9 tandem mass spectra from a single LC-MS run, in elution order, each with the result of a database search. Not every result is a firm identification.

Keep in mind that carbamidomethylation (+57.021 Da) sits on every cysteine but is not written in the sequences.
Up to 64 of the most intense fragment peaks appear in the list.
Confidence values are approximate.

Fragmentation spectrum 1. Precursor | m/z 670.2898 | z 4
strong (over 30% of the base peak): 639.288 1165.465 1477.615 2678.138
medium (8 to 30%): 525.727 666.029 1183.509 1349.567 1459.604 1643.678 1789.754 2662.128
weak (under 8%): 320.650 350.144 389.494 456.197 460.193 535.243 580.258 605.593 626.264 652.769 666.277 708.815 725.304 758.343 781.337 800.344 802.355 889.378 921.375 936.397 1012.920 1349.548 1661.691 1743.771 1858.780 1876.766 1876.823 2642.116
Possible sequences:
#1 RNDYYSHNDPSQPSQSYPHDDR (confidence 90%)
Precursor mass error: +4.6 ppm; Intensity explained: 79%; Observed mass: 2677.130 Da
Peak labels: 639.288 y5, 802.355 y6, 889.378 y7, 708.815 y12++, 936.397 b7, 525.727 b8++, 1165.465 b9, 1349.548 b11, 1477.615 b12, 1661.691 b14, 1789.754 b15, 1876.766 b16, 626.264 b16+++, 1183.509 y10-H2O, 781.337 b6-H2O, 460.193 b7-NH3++, 666.277 b11-H2O++, 1459.604 b12-H2O, 1643.678 b14-H2O, 1858.780 b16-H2O, 666.029 parent-NH3++++, 2678.138 parent, 350.144 int PHD

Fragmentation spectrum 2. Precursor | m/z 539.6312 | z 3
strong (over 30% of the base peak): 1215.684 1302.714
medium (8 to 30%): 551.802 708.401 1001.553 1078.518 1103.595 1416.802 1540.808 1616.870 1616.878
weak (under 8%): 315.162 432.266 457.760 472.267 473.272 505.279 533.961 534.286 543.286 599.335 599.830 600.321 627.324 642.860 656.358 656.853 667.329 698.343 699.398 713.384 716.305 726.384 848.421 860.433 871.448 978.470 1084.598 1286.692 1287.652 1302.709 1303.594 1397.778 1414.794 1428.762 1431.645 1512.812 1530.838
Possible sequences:
#1 SNISLTSAKAPDRTR (confidence 99%)
Precursor mass error: +4.7 ppm; Intensity explained: 67%; Observed mass: 1615.872 Da
Peak labels: 432.266 y3, 457.760 y8++, 1001.553 y9, 551.802 y10++, 1215.684 y11, 1302.714 y12, 708.401 y13++, 315.162 b3, 627.324 y5-NH3, 1084.598 y10-H2O, 543.286 y10-NH3++, 599.335 y11-H2O++, 599.830 y11-NH3++, 642.860 y12-H2O++, 1397.778 y13-H2O, 699.398 y13-H2O++, 1512.812 y14-NH3, 713.384 b14-NH3++, 533.961 parent-NH3+++, 1616.870 parent

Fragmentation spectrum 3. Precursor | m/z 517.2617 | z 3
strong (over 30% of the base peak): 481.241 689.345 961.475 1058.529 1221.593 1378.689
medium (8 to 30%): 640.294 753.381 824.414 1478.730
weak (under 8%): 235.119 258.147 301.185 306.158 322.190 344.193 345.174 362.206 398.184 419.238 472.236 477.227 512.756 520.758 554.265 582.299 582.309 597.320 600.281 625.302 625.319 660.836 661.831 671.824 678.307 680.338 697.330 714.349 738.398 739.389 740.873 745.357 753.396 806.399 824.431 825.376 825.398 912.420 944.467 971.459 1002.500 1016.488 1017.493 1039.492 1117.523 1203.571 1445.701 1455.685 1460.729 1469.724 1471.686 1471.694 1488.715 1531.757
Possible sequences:
#1 ATGVYPHAIYDQSK (confidence 99%)
Precursor mass error: +3.9 ppm; Intensity explained: 75%; Observed mass: 1548.763 Da
Peak labels: 362.206 y3, 477.227 y4, 640.294 y5, 753.381 y6, 824.414 y7, 961.475 y8, 481.241 y8++, 1058.529 y9, 1221.593 y10, 660.836 y11++, 689.345 y12++, 1478.730 y13, 344.193 y3-H2O, 345.174 y3-NH3, 806.399 y7-H2O, 472.236 y8-H2O++, 520.758 y9-H2O++, 1203.571 y10-H2O, 680.338 y12-H2O++, 1460.729 y13-H2O, 235.119 int PH, 258.147 int TGV, 306.158 int PHA, 322.190 int HAI, 398.184 int YPH, 419.238 int PHAI, 582.309 int PHAIY, 697.330 int PHAIYD

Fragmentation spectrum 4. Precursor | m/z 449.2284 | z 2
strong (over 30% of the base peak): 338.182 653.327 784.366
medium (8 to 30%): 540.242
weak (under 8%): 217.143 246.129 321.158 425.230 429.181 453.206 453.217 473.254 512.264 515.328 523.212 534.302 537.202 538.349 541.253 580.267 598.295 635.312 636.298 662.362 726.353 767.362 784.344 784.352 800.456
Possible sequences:
#1 LMISDYR (confidence 99%)
Precursor mass error: -0.4 ppm; Intensity explained: 84%; Observed mass: 896.442 Da
Peak labels: 338.182 y2, 453.206 y3, 540.242 y4, 653.327 y5, 784.366 y6, 321.158 y2-NH3, 523.212 y4-NH3, 635.312 y5-H2O, 636.298 y5-NH3

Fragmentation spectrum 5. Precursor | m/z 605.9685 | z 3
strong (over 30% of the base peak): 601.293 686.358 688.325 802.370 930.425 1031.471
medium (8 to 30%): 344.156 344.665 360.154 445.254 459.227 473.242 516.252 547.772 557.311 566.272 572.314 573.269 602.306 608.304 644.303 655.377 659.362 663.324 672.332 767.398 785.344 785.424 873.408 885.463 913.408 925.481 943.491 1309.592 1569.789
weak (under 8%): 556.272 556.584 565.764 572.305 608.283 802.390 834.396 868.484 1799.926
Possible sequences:
#1 IDMLVNVTGANSPEEAR (confidence 99%)
Precursor mass error: +0.2 ppm; Intensity explained: 70%; Observed mass: 1814.884 Da
Peak labels: 601.293 y5, 688.325 y6, 344.665 y6++, 802.370 y7, 873.408 y8, 930.425 y9, 1031.471 y10, 672.332 y13++, 360.154 b3, 473.242 b4, 572.314 b5, 686.358 b6, 785.424 b7, 943.491 b9, 785.344 y7-NH3, 913.408 y9-NH3, 663.324 y13-H2O++, 1569.789 y15-H2O, 925.481 b9-H2O, 344.156 int TGAN, 459.227 int DMLV

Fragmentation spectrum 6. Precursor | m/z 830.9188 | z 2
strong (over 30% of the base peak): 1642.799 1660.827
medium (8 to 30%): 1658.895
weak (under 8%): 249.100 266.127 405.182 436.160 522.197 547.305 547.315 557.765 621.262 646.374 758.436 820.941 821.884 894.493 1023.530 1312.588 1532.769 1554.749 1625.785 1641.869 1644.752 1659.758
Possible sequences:
#1 QHSADVETFVSEAIK (confidence 90%)
Precursor mass error: +7.6 ppm; Intensity explained: 51%; Observed mass: 1659.823 Da
Peak labels: 547.305 y5, 646.374 y6, 894.493 y8, 1023.530 y9, 1532.769 y14, 266.127 b2, 557.765 b10++, 249.100 b2-NH3, 522.197 b5-NH3, 621.262 b6-NH3, 1312.588 b12-H2O, 1660.827 parent

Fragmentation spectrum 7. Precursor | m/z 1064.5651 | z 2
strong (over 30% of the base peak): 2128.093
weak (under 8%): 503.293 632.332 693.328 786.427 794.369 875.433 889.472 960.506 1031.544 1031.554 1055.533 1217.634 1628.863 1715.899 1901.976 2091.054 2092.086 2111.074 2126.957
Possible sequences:
#1 EPSVSGPGTVSVAASAVELNTR (confidence 90%)
Precursor mass error: +16.4 ppm; Intensity explained: 93%; Observed mass: 2127.116 Da
Peak labels: 503.293 y4, 632.332 y5, 889.472 y8, 960.506 y9, 1031.544 y10, 1217.634 y12, 786.427 y16++, 1628.863 y17, 1715.899 y18, 1901.976 y20, 693.328 b8-H2O, 794.369 b9-H2O, 1055.533 parent-H2O++, 2128.093 parent

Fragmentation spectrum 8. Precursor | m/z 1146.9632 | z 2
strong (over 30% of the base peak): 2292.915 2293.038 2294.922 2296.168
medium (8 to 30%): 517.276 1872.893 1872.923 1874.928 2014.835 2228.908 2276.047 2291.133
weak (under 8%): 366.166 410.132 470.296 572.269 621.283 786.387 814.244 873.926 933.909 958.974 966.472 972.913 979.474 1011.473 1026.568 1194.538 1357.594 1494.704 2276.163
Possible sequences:
#1 YDMM[Oxidation]TDYYTDADQFPWSK (confidence 65%)
#2 YDM[Oxidation]MTDYYTDADQFPWSK (confidence 20%)
The peaks do not settle the modification site.
Observed mass: 2291.912 Da
Peak labels (top candidate): 517.276 y4, 1194.538 y10, 1357.594 y11, 2014.835 y16, 410.132 b3, 2292.915 parent

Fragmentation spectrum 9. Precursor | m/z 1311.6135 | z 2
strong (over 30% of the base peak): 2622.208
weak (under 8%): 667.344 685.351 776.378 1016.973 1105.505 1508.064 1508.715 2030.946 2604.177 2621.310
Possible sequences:
#1 GVAGAESIFEQLDEAAEEDQGTVEK (confidence 60%)
Observed mass: 2621.212 Da
Peak labels: 776.378 y7, 1105.505 y10, 685.351 b8, 1016.973 y18-H2O++, 667.344 b8-H2O, 2622.208 parent

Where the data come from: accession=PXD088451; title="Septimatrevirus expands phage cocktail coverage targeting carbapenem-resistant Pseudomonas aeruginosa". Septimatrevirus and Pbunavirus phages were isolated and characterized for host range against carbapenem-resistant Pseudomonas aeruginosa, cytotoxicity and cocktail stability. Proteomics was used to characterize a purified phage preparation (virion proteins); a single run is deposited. Cleaved with trypsin. Measured on timsTOF HT.